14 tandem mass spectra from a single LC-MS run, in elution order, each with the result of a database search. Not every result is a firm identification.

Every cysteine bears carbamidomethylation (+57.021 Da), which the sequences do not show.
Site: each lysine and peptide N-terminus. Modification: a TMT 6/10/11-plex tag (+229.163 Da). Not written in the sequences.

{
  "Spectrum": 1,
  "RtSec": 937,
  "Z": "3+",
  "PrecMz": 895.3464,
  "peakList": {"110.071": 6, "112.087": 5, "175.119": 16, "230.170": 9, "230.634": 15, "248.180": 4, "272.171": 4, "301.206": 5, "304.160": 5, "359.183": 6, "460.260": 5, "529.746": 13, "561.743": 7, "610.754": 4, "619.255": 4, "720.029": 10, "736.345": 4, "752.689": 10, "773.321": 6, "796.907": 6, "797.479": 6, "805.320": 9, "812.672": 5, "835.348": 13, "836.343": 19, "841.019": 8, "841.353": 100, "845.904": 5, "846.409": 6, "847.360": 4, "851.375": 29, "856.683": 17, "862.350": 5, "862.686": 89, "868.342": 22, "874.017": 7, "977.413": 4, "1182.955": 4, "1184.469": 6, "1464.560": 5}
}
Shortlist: {"ATCSSN(+0.98)GS(+79.97)GGEEDEM(+15.99)EAADRER": "90%"}
Bond coverage: 11 of 21
Measured neutral mass: 2683.017 Da
Fragment assignments: y1 175.119, y2 304.160, y3 460.260, y3²⁺ 230.634, y6²⁺ 359.183, y7 846.409, y9²⁺ 561.743, y10²⁺ 619.255, y14²⁺ 805.320, b1 301.206, b5 736.345, b6 851.375, y9-CH4SO²⁺ 529.746, y14-CH4SO²⁺ 773.321, y16-H3PO4²⁺ 868.342, b8-H3PO4 977.413, b13-H3PO4 1464.560, prec-H3PO4³⁺ 862.686, prec-CH4SO³⁺ 874.017, R-NH3 immonium 112.087, intact tag 230.170

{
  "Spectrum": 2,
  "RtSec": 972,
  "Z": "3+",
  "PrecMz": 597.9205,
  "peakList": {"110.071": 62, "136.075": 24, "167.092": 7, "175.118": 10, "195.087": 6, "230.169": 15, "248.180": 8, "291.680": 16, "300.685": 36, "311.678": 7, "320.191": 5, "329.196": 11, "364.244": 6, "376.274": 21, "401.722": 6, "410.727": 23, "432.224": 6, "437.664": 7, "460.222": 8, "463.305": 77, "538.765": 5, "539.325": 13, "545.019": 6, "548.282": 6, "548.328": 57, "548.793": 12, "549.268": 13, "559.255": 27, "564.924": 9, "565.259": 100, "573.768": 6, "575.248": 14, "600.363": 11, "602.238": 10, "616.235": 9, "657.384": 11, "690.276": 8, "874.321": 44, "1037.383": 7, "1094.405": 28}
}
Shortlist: {"DDDDS(+79.97)DYGHSK": "99%"}
Bond coverage: 8 of 10
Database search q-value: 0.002
Measured neutral mass: 1790.740 Da
Fragment assignments: y1 376.274, y2 463.305, y3 600.363, y3²⁺ 300.685, y4 657.384, y4²⁺ 329.196, y5²⁺ 410.727, b2 460.222, b3 575.248, b4 690.276, y3-H2O²⁺ 291.680, y4-H2O²⁺ 320.191, y5-H2O²⁺ 401.722, b6-H3PO4 874.321, b7-H3PO4 1037.383, b8-H3PO4 1094.405, b9-H3PO4²⁺ 616.235, a2 432.224, prec-H3PO4³⁺ 565.259, GH-CO internal 167.092, GH internal 195.087, H immonium 110.071, Y immonium 136.075, intact tag 230.169

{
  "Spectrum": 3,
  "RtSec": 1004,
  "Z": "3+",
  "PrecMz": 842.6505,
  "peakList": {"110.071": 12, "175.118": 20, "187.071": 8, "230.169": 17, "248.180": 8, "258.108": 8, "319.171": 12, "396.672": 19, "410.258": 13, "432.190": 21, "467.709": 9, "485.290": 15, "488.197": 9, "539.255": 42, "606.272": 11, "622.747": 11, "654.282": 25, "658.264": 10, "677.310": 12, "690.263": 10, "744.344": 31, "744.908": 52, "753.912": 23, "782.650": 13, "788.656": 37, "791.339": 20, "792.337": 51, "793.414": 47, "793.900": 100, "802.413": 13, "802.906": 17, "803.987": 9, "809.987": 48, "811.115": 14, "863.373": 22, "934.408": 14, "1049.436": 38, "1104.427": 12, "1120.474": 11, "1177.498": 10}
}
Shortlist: {"ESCADAADAGM(+15.99)ES(+79.97)DHN(+0.98)GYGSR": "90%"}
Bond coverage: 13 of 20
Measured neutral mass: 2524.930 Da
Fragment assignments: y1 175.118, y3 319.171, y5 539.255, y6 654.282, y7 791.339, b3 606.272, b4 677.310, b5 792.337, b6 863.373, b7 934.408, b8 1049.436, b9 1120.474, b10 1177.498, y9-H3PO4²⁺ 488.197, y10-H3PO4 1104.427, y13-H3PO4²⁺ 690.263, prec-H3PO4³⁺ 809.987, AD internal 187.071, ADA internal 258.108, H immonium 110.071, intact tag 230.169

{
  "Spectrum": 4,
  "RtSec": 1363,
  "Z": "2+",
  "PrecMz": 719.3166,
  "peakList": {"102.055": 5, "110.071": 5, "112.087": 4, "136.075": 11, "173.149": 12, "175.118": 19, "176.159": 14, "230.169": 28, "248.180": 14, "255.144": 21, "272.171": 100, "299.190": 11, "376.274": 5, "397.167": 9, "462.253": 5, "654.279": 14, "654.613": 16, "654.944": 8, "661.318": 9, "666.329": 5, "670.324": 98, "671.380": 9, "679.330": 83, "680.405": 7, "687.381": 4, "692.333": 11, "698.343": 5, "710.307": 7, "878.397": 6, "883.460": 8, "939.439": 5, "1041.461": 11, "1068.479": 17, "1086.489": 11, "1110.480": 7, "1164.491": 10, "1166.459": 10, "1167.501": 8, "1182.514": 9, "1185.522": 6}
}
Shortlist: {"S(+79.97)YGEYGAEPR": "99%"}
Bond coverage: 5 of 9
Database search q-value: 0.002
Measured neutral mass: 1436.619 Da
Fragment assignments: y1 175.118, y2 272.171, y6 692.333, y8 878.397, y9 1041.461, b1 397.167, b8 1166.459, y2-NH3 255.144, b2-H3PO4 462.253, b7-H3PO4 939.439, b8-H3PO4 1068.479, prec-H3PO4²⁺ 670.324, prec-H2O²⁺ 710.307, E immonium 102.055, R-NH3 immonium 112.087, Y immonium 136.075, intact tag 230.169

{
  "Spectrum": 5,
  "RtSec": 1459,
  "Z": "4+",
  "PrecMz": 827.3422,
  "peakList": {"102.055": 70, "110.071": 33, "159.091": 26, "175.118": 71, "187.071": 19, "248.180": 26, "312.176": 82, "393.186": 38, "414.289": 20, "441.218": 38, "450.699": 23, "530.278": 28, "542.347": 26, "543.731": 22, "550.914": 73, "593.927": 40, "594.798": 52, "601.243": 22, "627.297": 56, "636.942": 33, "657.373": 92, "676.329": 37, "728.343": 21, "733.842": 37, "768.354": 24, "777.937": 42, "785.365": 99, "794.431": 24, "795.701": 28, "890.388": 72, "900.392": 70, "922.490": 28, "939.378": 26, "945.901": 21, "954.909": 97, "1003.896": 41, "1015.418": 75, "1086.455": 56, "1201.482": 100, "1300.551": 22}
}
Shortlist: {"AIQN(+0.98)HQHEY(+79.97)DSDEEVDADDGTWEHR": "90%"}
Bond coverage: 19 of 24
Measured neutral mass: 3305.340 Da
Fragment assignments: y1 175.118, y2 312.176, y3 441.218, y4 627.297, y5 728.343, y6 785.365, y6²⁺ 393.186, y7 900.392, y7²⁺ 450.699, y8 1015.418, y9 1086.455, y9²⁺ 543.731, y10 1201.482, y10²⁺ 601.243, y11 1300.551, b2 414.289, b3 542.347, b4 657.373, b5 794.431, b6 922.490, b7²⁺ 530.278, b8²⁺ 594.798, b13²⁺ 939.378, b14²⁺ 1003.896, DA internal 187.071, E immonium 102.055, H immonium 110.071, W immonium 159.091

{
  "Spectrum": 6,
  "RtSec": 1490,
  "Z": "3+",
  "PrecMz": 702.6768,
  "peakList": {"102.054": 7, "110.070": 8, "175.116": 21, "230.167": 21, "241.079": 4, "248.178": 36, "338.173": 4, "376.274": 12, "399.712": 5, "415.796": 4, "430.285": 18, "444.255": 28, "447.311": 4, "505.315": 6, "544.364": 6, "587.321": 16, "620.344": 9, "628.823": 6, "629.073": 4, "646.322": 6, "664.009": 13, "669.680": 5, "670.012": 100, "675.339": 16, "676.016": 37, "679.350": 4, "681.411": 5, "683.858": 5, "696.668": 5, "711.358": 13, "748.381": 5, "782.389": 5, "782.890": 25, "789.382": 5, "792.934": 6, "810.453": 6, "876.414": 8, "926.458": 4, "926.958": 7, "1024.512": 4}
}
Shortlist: {"LEDGGPPEVSRQS(+79.97)PTAR via the M+1 peak": "50%"}
Measured neutral mass: 2105.009 Da (M+1 peak)
Fragment assignments: y1 175.116, y4 444.255, b3 587.321, b8 1024.512, b11²⁺ 683.858, b11-NH3²⁺ 675.339, prec-H3PO4³⁺ 669.680, prec-NH3³⁺ 696.668, E immonium 102.054, intact tag 230.167, prec-H3PO4³⁺ iso1 670.012

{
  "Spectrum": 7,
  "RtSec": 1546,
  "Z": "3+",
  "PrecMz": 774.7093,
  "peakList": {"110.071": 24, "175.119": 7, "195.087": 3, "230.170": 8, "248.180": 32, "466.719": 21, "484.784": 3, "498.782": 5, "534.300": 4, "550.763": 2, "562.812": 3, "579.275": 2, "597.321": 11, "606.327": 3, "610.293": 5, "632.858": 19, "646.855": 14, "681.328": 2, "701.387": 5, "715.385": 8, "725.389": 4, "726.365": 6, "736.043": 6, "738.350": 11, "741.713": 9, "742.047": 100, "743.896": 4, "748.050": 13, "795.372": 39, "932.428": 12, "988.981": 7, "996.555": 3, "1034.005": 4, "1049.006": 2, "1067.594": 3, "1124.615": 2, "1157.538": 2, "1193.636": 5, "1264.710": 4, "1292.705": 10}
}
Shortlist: {"S(+79.97)LEKAGDCIRDYEAR via the M+1 peak": "25%"}
Measured neutral mass: 2321.106 Da (M+1 peak)
Fragment assignments: y1 175.119, b4 996.555, b4²⁺ 498.782, b5 1067.594, b5²⁺ 534.300, b6 1124.615, b6²⁺ 562.812, intact tag 230.170

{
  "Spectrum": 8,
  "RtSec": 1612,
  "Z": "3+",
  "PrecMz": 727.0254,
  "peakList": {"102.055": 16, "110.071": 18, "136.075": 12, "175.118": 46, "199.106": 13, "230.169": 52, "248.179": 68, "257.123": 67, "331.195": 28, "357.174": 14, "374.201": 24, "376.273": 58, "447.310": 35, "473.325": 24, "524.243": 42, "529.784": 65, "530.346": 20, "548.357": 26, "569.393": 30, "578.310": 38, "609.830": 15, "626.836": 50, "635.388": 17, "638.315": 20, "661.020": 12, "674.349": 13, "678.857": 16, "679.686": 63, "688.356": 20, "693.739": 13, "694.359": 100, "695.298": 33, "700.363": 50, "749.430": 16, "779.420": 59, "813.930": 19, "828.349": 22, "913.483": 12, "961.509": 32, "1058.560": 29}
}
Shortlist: {"S(+79.97)PTACTPPPPDNSTAK": "50%", "SPTACT(+79.97)PPPPDNSTAK": "25%", "SPT(+79.97)ACTPPPPDNSTAK": "20%"}
Same sequence; the site is what is uncertain.
Measured neutral mass: 2178.054 Da
Fragment assignments under the best match: y1 376.273, y2 447.310, y3 548.357, y4 635.388, y5 749.430, y7 961.509, y8 1058.560, y8²⁺ 529.784, y9²⁺ 578.310, y10²⁺ 626.836, y3-H2O 530.346, prec-H3PO4³⁺ 694.359, intact tag 230.169

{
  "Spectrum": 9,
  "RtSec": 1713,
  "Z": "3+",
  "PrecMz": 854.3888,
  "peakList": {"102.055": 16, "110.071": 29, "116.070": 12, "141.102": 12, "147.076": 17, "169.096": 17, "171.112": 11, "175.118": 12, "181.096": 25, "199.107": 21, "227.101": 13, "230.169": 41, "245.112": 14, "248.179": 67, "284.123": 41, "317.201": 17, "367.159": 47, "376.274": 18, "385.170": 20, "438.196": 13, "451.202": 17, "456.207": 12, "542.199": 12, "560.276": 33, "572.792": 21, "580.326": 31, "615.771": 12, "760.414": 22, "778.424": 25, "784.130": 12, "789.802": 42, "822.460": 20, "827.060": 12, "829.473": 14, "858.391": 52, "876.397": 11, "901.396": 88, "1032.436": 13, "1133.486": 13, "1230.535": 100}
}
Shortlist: {"SPPS(+79.97)PTPADTAPTMPEDNRPSS": "90%"}
Bond coverage: 7 of 21
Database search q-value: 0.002
Measured neutral mass: 2560.145 Da
Fragment assignments: y5 560.276, y8 901.396, y8²⁺ 451.202, y9 1032.436, y10 1133.486, y11 1230.535, y11²⁺ 615.771, b1 317.201, b6 876.397, b4-H3PO4 580.326, b6-H3PO4 778.424, b6-H2O 858.391, PA-CO internal 141.102, PA internal 169.096, PT-CO internal 171.112, PT-H2O internal 181.096, PT internal 199.107, PE internal 227.101, PAD internal 284.123, TPAD internal 385.170, PADTA internal 456.207, E immonium 102.055, intact tag 230.169

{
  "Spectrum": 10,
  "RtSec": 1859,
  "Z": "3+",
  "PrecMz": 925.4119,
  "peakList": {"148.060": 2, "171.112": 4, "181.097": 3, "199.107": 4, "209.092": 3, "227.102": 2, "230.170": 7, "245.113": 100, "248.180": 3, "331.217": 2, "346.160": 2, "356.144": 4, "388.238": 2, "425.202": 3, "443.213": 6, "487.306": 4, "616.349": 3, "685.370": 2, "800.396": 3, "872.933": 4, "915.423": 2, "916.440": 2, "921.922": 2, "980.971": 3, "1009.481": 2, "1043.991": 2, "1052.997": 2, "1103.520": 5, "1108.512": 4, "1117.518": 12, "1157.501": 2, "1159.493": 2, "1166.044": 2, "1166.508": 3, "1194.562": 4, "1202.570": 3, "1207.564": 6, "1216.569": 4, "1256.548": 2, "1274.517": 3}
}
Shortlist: {"TGVESDDEN(+0.98)DLKS(+79.97)EGSEPTPE": "90%"}
Bond coverage: 8 of 20
Measured neutral mass: 2773.214 Da
Fragment assignments: y1 148.060, y2 245.113, y3 346.160, y4 443.213, b1 331.217, b2 388.238, b3 487.306, b4 616.349, b17²⁺ 1166.508, y2-H2O 227.102, y4-H2O 425.202, b5-H2O 685.370, b6-H2O 800.396, b7-H2O 915.423, b9-H2O 1159.493, b10-H2O 1274.517, b12-H2O²⁺ 872.933, b14-H3PO4²⁺ 980.971, b15-H3PO4²⁺ 1009.481, b16-H3PO4²⁺ 1052.997, b17-H3PO4²⁺ 1117.518, b17-H2O²⁺ 1157.501, b18-H3PO4²⁺ 1166.044, b19-H3PO4²⁺ 1216.569, b19-H2O²⁺ 1256.548, PT-CO internal 171.112, PT-H2O internal 181.097, PT internal 199.107, intact tag 230.170

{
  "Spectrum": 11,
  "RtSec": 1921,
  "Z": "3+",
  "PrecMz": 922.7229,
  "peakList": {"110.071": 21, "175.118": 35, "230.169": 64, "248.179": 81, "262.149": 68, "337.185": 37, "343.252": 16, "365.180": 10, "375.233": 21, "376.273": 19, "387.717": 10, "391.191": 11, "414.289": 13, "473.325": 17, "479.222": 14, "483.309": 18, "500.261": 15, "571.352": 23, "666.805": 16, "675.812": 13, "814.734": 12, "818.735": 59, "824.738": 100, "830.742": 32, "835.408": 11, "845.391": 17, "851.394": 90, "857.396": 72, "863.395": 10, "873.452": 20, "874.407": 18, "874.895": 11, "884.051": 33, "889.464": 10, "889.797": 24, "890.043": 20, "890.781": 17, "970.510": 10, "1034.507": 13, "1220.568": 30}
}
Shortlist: {"LAS(+79.97)SSSVRS(+79.97)S(+79.97)DGEAQTLTEESR": "10%", "LAS(+79.97)S(+79.97)SSVRS(+79.97)SDGEAQTLTEESR": "10%", "LAS(+79.97)S(+79.97)SSVRSS(+79.97)DGEAQTLTEESR": "10%", "LAS(+79.97)SSS(+79.97)VRS(+79.97)SDGEAQTLTEESR": "10%"}
Same sequence; the site is what is uncertain.
Measured neutral mass: 2765.147 Da
Fragment assignments under the best match: y1 175.118, y2 262.149, y3 391.191, y7 835.408, y9 1034.507, y11 1220.568, b1 343.252, b2 414.289, b3-H3PO4 483.309, intact tag 230.169

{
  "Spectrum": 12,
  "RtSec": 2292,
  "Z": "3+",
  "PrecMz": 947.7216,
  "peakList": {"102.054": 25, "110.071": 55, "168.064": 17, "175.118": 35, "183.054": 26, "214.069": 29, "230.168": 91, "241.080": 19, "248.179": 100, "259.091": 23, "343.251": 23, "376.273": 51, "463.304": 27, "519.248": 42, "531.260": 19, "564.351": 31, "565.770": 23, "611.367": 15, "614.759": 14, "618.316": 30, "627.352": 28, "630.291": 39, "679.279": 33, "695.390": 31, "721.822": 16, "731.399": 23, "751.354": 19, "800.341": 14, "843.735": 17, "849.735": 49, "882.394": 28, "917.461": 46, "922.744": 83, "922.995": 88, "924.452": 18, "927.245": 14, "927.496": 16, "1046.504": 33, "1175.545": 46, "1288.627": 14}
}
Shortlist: {"IQGT(+79.97)DS(+79.97)EHS(+79.97)EIEEGEIVGASER": "80%"}
Measured neutral mass: 2840.143 Da
Fragment assignments: y1 175.118, y5 519.248, y6 618.316, y7 731.399, y9 917.461, y10 1046.504, y11 1175.545, y12 1288.627, b1 343.251, b4-H3PO4 611.367, E immonium 102.054, H immonium 110.071, intact tag 230.168

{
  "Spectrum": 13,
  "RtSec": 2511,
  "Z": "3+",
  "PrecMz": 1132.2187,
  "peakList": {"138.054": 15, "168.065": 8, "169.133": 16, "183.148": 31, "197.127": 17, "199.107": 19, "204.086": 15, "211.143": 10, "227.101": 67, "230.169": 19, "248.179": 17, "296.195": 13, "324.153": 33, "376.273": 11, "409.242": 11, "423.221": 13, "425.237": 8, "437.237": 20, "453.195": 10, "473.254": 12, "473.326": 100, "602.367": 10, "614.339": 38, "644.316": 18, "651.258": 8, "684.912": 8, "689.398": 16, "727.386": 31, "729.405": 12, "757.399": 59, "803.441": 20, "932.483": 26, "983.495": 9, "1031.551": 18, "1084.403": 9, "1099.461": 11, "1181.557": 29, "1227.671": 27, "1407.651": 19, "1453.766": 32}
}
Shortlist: {"QN(+0.98)GNLPES(+79.97)EPEPEPIPEPVVENSEPK": "80%", "Q(+0.98)NGNLPES(+79.97)EPEPEPIPEPVVENSEPK": "5%"}
Measured neutral mass: 3393.634 Da
Fragment assignments under the best match: y1 376.273, y2 473.326, y3 602.367, y4 689.398, y5 803.441, y6 932.483, y7 1031.551, y9 1227.671, y9²⁺ 614.339, y11 1453.766, y11²⁺ 727.386, b2 473.254, b4 644.316, b5 757.399, b7 983.495, b9-H3PO4 1181.557, b11-H3PO4 1407.651, a5 729.405, PV-CO internal 169.133, LP-CO internal 183.148, PV internal 197.127, PE-CO internal 199.107, LP internal 211.143, PE internal 227.101, PVV internal 296.195, PEP internal 324.153, PEPV internal 423.221, EPVV internal 425.237, PEPI internal 437.237, EPEP internal 453.195, intact tag 230.169

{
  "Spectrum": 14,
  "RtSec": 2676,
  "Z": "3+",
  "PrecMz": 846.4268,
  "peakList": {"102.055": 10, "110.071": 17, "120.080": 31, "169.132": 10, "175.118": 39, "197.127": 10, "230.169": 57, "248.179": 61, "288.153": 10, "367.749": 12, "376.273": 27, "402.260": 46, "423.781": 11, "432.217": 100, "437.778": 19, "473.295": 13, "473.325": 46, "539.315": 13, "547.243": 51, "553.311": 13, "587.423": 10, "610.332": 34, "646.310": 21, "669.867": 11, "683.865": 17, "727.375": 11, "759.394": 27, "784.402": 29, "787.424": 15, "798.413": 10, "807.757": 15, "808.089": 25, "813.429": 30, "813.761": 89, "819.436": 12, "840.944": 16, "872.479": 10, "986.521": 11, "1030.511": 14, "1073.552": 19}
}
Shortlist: {"KFSAACNFS(+79.97)NILVN(+0.98)QER": "40%"}
Measured neutral mass: 2536.259 Da
Fragment assignments: y1 175.118, y3 432.217, y4 547.243, y5 646.310, y6 759.394, y7 872.479, y8 986.521, b1 587.423, b2²⁺ 367.749, b3-H2O²⁺ 402.260, b4-H2O²⁺ 437.778, b5-H2O²⁺ 473.295, b6-H2O²⁺ 553.311, b7-H2O²⁺ 610.332, b8-H2O²⁺ 683.865, b9-H3PO4²⁺ 727.375, b10-H3PO4²⁺ 784.402, b11-H3PO4²⁺ 840.944, prec-H3PO4³⁺ 813.761, E immonium 102.055, F immonium 120.080, intact tag 230.169

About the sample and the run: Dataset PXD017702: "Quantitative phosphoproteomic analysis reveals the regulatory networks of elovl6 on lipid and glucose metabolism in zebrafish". Species of origin: Danio rerio. Enzyme used for proteolysis: trypsin. Instrument used: Q Exactive Plus. Fragmentation used: HCD.